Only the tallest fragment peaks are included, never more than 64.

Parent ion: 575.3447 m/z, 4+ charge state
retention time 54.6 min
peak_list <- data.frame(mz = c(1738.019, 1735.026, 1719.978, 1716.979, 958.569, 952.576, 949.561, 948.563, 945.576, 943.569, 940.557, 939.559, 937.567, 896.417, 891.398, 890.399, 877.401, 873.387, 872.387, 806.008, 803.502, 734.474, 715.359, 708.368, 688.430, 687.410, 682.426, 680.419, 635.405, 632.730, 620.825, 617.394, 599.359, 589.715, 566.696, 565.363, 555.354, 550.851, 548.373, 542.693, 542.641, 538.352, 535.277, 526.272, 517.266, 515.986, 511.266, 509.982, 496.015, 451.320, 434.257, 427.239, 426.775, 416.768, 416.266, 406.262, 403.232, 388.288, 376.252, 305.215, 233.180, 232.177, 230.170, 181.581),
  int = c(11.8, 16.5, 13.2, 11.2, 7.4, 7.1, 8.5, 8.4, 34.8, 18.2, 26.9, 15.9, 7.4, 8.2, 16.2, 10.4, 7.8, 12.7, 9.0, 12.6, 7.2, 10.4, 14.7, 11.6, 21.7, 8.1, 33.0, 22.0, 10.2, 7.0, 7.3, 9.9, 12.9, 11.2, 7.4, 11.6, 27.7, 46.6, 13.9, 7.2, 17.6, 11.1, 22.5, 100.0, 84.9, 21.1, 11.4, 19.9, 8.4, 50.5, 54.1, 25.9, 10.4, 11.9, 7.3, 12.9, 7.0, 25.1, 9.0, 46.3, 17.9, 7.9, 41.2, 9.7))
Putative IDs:
1. (+304.21)-EPS(+79.97)DK(+304.21)AVK(+304.21)K(+304.21) (99%)
Theoretical neutral mass: 2297.3502 Da; Mass error: -0.2 ppm; Backbone bonds with an ion: 4 of 8; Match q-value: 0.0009; From protein: Matrin-3 (MATR3, P43243); Residues: 694-702; Measured neutral mass: 2297.350 Da; Order taken from the database: P2-D4, K5-V7
Fragment matches: 451.320 y1 +K(+304.21), 496.015 y5³⁺, 434.257 b1 +(+304.21)-E, 708.368 b7²⁺, 715.359 b4-H3PO4, 406.262 a1, 550.851 p-H3PO4⁴⁺, 305.215 whole tag

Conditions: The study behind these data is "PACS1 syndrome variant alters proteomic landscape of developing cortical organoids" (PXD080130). The biological material was derived from Homo sapiens. Organoids were sonicated and digested with trypsin on S-Traps, then labelled in five TMTpro 16-plexes with a pooled reference channel. Peptides were split for high-pH reverse-phase fractionation (8 fractions) and Fe-NTA phosphopeptide enrichment (5 fractions), then analysed on an Orbitrap Fusion Lumos. Experimental condition: material: cortical organoids. Protein digestion was performed with trypsin. Which instrument and fragmentation? Orbitrap Fusion Lumos and HCD.